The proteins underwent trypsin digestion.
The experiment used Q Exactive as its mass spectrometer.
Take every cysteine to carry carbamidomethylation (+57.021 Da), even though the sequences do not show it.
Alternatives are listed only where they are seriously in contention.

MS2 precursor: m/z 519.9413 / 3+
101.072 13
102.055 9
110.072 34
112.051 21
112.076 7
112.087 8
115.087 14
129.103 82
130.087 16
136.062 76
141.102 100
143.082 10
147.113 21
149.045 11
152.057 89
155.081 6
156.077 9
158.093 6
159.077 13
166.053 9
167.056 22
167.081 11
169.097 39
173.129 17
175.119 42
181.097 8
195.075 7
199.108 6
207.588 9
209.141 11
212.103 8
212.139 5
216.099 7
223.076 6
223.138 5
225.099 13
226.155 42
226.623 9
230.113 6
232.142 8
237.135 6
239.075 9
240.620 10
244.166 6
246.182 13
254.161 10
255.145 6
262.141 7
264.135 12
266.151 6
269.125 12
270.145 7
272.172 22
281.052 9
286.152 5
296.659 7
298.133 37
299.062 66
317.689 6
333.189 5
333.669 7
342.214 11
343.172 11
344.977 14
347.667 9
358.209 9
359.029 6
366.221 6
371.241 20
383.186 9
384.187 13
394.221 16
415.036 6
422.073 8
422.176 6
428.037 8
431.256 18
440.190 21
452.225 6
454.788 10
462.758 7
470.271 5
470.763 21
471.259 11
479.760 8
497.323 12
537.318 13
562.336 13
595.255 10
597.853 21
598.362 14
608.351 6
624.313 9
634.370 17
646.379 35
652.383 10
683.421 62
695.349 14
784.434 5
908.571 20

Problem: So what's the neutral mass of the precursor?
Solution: 1556.802 Da, which is the difference m/z − 1.00728 multiplied by 3.

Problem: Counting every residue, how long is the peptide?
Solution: Its length is 14 residues.

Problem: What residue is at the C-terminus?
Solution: Arginine, written R.

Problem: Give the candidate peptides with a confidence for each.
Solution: S(ph)VPATNPKPSKPVR
P(correct): 95%
Alternative assignments: none

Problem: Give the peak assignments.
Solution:
m/z 112.087: immonium R-NH3
m/z 158.093: y1-NH3
m/z 169.097: b2-H3PO4
m/z 175.119: y1
m/z 266.151: b3-H3PO4
m/z 342.214: y6 2+
m/z 371.241: y3
m/z 431.256: y12 3+
m/z 454.788: y8 2+
m/z 562.336: y10 2+
m/z 597.853: y11 2+
m/z 646.379: y12 2+
m/z 683.421: y6
m/z 908.571: y8